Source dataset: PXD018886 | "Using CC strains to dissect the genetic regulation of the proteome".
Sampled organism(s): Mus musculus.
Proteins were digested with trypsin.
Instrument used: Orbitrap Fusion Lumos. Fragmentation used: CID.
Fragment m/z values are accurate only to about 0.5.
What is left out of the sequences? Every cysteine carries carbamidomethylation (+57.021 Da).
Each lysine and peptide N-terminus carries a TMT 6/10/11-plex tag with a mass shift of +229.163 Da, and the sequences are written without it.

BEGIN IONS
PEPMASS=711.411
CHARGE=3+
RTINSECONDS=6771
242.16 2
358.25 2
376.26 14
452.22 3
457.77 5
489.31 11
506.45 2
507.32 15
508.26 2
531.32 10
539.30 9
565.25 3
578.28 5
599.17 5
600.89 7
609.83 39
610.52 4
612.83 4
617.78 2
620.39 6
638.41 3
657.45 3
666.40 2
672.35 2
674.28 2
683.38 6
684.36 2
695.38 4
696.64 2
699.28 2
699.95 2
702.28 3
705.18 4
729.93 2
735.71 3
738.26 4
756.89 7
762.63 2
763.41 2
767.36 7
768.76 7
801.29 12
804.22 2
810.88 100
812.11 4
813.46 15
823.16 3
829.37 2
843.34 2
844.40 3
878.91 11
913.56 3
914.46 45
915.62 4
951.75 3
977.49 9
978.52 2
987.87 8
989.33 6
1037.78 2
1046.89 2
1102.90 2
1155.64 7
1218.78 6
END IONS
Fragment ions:
376.26	y1 +K
507.32	y2 +M
620.39	y3 +L
767.36	y4 +F
977.49	y6 +PI
1218.78	y9 +PGS
609.83	y9++
672.35	b4
801.29	b5 +E
914.46	b6 +I
506.45	b7++ +P
1155.64	b9 +GS
578.28	b9++
683.38	b11++ +PI
756.89	b12++ +F
813.46	b13++ +L
489.31	y2-H2O or y6++
878.91	b14++ or y14-H2O++
508.26	y2 isotope
915.62	b6 isotope
978.52	y6 isotope
Proposed sequence: QVQSEIPGSPIFLMK
Estimated confidence: 99%
Calculated monoisotopic mass: 2131.2117 Da
Explained intensity: 48%
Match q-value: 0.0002
Source protein: Acetyl-CoA carboxylase 2 (Acacb, E9Q4Z2)
Species: Mus musculus
Neutral mass: 2131.211 Da
Order taken from the database: Q1-S4, G8-S9, P10-I11